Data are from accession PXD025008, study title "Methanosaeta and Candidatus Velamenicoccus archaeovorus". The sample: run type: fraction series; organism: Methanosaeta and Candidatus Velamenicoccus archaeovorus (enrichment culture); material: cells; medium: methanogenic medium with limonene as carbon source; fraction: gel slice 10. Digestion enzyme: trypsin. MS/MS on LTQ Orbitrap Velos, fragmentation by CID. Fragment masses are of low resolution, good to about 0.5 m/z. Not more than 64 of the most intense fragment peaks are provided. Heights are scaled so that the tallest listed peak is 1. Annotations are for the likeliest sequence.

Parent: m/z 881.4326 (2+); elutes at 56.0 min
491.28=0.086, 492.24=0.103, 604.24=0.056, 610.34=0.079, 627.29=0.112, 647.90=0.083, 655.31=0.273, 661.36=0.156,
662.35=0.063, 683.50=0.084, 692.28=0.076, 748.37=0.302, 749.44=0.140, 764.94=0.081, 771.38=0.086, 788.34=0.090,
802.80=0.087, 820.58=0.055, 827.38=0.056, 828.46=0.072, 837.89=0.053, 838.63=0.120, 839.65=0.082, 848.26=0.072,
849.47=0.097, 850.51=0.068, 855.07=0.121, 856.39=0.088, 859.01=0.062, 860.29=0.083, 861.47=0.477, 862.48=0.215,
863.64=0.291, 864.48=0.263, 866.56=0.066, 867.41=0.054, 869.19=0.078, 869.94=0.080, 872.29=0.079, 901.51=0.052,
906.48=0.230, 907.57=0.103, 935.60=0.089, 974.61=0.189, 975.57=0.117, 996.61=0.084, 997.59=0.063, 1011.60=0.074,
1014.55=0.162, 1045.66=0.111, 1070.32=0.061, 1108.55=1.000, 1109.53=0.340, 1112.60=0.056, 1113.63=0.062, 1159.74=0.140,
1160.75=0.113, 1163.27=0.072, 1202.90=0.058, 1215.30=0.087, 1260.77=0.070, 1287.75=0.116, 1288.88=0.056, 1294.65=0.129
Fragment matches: y5 at 491.28 | y6 +L at 604.24 | y7 +G at 661.36 | y8 +S at 748.37 | y9 +L at 861.47 | y10 +I at 974.61 | y11 +A at 1045.66 | y12 +N at 1159.74 | y14 +GA at 1287.75 | b9 at 788.34 | b10 +I at 901.51 | b11 +L at 1014.55 | b9-NH3 at 771.38 | b11-H2O at 996.61 | y7 M+1 at 662.35 | y8 M+1 at 749.44 | y9 M+1 at 862.48 | y10 M+1 at 975.57 | y12 M+1 at 1160.75 | y14 M+1 at 1288.88
Top candidate: ASSNDGANAILSGLADSAK
Conf.: 99%
Next best: none in contention
Mods: none | Precursor error: -1.9 ppm | Share of listed intensity explained: 34% | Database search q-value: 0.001 | Residues whose order the peaks leave open: A1-D5, G6-A7, A15-K19